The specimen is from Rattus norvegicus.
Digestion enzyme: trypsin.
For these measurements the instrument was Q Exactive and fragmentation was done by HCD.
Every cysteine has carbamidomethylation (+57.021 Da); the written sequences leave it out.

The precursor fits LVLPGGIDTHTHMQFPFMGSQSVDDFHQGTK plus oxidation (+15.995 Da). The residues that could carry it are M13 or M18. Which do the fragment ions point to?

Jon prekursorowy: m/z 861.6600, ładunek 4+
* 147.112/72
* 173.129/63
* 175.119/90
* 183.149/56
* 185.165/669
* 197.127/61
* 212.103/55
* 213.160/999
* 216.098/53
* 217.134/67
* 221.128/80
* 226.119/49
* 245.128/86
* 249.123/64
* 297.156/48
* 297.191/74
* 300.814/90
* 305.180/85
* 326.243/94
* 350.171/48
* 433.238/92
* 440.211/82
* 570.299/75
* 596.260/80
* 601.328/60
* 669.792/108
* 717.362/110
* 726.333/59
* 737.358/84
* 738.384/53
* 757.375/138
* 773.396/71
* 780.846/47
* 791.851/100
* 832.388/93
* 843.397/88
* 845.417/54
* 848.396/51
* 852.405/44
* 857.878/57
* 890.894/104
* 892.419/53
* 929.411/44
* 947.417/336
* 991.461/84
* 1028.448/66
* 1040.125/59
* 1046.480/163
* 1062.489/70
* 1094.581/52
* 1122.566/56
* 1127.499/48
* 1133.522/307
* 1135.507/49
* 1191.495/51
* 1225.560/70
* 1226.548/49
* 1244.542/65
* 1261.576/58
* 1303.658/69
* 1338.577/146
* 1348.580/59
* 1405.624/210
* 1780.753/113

Modification at M13 explains y16++ at 890.894 and y18++ at 1028.448; modification at M18 does not. With the modification at M13, the peptide reads LVLPGGIDTHTHM(ox)QFPFMGSQSVDDFHQGTK.

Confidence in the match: 95%
What each peak is: 213.160 = b2+; 185.165 = a2+; 947.417 = y8+; 1133.522 = y10+; 1405.624 = y13+; 1046.480 = y9+; 717.362 = y6+; 890.894 = y16++; 326.243 = b3+; 832.388 = y7+; 433.238 = y4+; 245.128 = internal FP; 305.180 = y3+; 440.211 = internal PGGID; 570.299 = y5+; 147.112 = y1+; 217.134 = internal FP-CO; 1028.448 = y18++; 1244.542 = y11-NH3+; 1040.125 = y28+++; 1261.576 = y11+; 212.103 = internal PGG; 216.098 = internal SQ; 929.411 = y8-H2O+